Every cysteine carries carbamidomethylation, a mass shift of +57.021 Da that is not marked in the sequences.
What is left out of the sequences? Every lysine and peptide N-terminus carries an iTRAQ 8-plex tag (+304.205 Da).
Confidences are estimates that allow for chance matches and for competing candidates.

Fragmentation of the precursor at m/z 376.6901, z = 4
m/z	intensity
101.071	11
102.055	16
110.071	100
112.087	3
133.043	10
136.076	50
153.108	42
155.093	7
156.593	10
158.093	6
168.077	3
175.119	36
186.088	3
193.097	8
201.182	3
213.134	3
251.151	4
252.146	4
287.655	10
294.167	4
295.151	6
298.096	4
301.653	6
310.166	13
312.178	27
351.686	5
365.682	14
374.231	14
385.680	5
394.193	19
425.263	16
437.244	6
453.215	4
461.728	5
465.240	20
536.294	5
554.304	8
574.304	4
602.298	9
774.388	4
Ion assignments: imm Q 101.071 | imm E 102.055 | imm H 110.071 | imm R-NH3 112.087 | imm C(cam) 133.043 | imm Y 136.076 | y2 2+ 156.593 | y1-NH3 158.093 | y1 175.119 | internal QG 186.088 | y3 2+ 213.134 | internal LH 251.151 | y2-H2O 294.167 | y2-NH3 295.151 | b2 2+ 301.653 | y2 312.178 | b3 2+ 365.682 | b4-NH3 2+ 385.680 | b4 2+ 394.193 | y3 425.263 | a1 437.244 | b1 465.240 | y4-H2O 536.294 | y4 554.304 | a2 574.304 | b2 602.298 | y6 774.388
Call: CHQGYELHR
Estimated probability: 99%
Other possibilities: -
Mods: only the fixed ones; Calculated mass: 1502.7355 Da; Bond coverage: 8 of 8; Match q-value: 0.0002; Protein's organism: Capra hircus; Precursor neutral mass: 1502.731 Da; Order taken from the database: none

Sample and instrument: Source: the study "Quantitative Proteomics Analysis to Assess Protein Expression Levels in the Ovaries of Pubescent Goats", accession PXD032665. The sample was sourced from Capra hircus. Recorded for this sample: strain: Anhui white goat; material: ovary; itraq mix: prepubertal and pubertal ovaries. Enzyme used for proteolysis: trypsin. Analysis was carried out on Q Exactive HF.